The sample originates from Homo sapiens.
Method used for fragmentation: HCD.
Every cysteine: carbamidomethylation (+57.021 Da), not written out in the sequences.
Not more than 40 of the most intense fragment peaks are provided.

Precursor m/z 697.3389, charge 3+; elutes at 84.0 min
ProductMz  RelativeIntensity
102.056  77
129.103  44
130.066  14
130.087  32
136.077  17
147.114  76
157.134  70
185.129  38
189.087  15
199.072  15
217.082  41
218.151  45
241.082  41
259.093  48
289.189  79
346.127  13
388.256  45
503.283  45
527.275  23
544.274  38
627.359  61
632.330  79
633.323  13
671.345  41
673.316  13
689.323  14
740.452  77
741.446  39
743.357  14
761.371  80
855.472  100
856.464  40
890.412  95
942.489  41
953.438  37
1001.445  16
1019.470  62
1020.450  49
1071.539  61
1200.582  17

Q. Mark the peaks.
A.
mz,ion
855.472,b8
890.412,y8
761.371,y7
632.330,y6
289.189,y3
102.056,imm. E
740.452,b7
147.114,y1
157.134,a2
1019.470,y9
627.359,b6
1071.539,b10
259.093,internal EE
388.256,y4
503.283,y5
218.151,y2
129.103,y1-H2O
942.489,b9
241.082,internal EE-H2O
217.082,internal SE
185.129,b2
953.438,y17^2
130.087,y1-NH3
527.275,b10-H2O^2
1200.582,b11
1001.445,y9-H2O
199.072,internal SE-H2O
189.087,internal SE-CO
743.357,y7-H2O
346.127,internal SEE

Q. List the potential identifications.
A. ALSRQALDSEEEEEDVAAK (very strong)

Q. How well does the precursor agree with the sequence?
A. Taking 697.3343 as the calculated m/z, the error equals +6.6 ppm.

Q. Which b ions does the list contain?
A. b2, b6, b7, b8, b9, b10 and b11.